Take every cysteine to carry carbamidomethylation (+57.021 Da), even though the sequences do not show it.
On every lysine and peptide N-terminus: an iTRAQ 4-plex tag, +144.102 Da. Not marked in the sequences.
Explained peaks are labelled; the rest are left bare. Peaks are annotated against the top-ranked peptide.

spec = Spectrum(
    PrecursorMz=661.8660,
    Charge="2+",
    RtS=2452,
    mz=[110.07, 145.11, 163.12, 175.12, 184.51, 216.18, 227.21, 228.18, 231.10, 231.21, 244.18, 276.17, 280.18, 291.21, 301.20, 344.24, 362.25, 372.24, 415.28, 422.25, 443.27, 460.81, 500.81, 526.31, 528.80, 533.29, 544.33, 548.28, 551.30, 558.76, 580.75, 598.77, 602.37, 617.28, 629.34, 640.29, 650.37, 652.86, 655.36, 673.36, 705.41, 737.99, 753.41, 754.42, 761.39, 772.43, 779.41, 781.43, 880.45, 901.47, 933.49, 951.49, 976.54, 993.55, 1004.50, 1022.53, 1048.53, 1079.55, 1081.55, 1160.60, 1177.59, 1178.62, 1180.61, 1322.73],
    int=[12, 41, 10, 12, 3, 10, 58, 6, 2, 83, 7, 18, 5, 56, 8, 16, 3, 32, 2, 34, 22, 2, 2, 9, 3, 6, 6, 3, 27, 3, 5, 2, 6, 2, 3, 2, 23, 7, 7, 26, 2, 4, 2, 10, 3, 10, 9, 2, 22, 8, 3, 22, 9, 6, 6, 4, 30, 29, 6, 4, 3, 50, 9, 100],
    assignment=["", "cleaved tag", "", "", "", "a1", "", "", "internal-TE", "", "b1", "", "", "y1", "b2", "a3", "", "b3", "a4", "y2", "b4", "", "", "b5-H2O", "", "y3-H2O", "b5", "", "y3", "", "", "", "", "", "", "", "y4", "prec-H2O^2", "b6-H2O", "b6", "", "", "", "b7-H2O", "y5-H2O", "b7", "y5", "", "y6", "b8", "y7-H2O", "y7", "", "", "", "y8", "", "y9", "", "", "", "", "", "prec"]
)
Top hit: VGAATEVEMK
Confidence in the match: 0.99
Alternative assignments: -
Precursor mass error: +1.5 ppm
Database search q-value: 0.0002
Observed mass: 1321.717 Da

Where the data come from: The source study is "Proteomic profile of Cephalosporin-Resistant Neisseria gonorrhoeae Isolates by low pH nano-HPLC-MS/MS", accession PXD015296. The biological source of the sample is Neisseria gonorrhoeae. Conditions of this sample: material: cells; medium: GC agar; time: 20 h growth; extract: whole-cell lysate, tryptic peptides; itraq channels: reference strain ATCC 49226 (114) and three cephalosporin-resistant clinical isolates (115, 116, 117). Proteins were digested with trypsin. Acquisition instrument: Q Exactive.